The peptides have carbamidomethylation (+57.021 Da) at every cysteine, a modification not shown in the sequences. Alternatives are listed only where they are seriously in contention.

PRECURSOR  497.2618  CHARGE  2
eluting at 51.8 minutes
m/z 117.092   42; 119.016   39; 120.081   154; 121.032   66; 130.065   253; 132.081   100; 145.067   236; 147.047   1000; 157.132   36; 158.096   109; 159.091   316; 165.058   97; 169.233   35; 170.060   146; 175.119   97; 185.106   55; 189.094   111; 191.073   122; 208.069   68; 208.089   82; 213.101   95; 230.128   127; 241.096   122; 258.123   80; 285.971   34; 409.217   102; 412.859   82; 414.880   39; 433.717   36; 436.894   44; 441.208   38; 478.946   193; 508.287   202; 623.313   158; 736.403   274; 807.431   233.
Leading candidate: WALDVFSR
Estimated confidence: 0.99
Could also be: nothing close
Formula: C47H68N12O12 | Share of listed intensity explained: 35% | Bonds covered: 6 of 7 | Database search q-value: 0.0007 | Precursor neutral mass: 992.509 Da | Stretches of unproven order: F6-S7
Matched peaks: Imm-F (120.081) | Imm-W (159.091) | y1 (175.119) | a2 (230.128) | b2 (258.123) | y3 (409.217) | y4 (508.287) | y5 (623.313) | y6 (736.403) | y7 (807.431)

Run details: Proteolysis: trypsin. Precursors were fragmented using HCD; instrument: Q Exactive.